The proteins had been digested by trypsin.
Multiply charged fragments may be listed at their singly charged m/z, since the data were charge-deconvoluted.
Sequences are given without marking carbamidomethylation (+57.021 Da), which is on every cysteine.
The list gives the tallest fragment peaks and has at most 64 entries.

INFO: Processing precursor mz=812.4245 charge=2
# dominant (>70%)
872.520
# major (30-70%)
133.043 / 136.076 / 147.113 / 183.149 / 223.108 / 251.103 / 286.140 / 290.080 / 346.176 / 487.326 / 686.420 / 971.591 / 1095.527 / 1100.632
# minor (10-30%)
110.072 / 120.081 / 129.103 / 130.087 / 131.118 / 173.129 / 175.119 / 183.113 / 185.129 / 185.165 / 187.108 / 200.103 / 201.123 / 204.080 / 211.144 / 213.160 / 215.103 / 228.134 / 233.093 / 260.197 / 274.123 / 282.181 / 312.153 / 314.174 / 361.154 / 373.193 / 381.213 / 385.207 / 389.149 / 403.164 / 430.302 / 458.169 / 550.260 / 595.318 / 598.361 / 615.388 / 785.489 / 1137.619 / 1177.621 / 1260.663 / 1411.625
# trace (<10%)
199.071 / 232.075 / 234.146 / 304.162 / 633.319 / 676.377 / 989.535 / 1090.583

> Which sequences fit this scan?
1. YSLCEVSVAQGGIIK (99%)

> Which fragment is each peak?
129.103 (y_1-H2O), 130.087 (y_1-NH3), 133.043 (immonium C(cam)), 136.076 (immonium Y), 147.113 (y_1), 173.129 (internal-SL-CO), 183.113 (internal-SL-H2O), 187.108 (internal-VS), 200.103 (internal-AQ), 201.123 (internal-SL), 223.108 (a_2), 228.134 (internal-GGI), 233.093 (b_2-H2O), 251.103 (b_2), 260.197 (y_2), 274.123 (internal-LC), 290.080 (internal-CE), 346.176 (b_3-H2O), 361.154 (internal-SLC), 389.149 (internal-CEV), 403.164 (internal-LCE), 430.302 (y_4), 487.326 (y_5), 598.361 (y_6-NH3), 615.388 (y_6), 686.420 (y_7), 785.489 (y_8), 872.520 (y_9), 971.591 (y_10), 1100.632 (y_11), 1260.663 (y_12)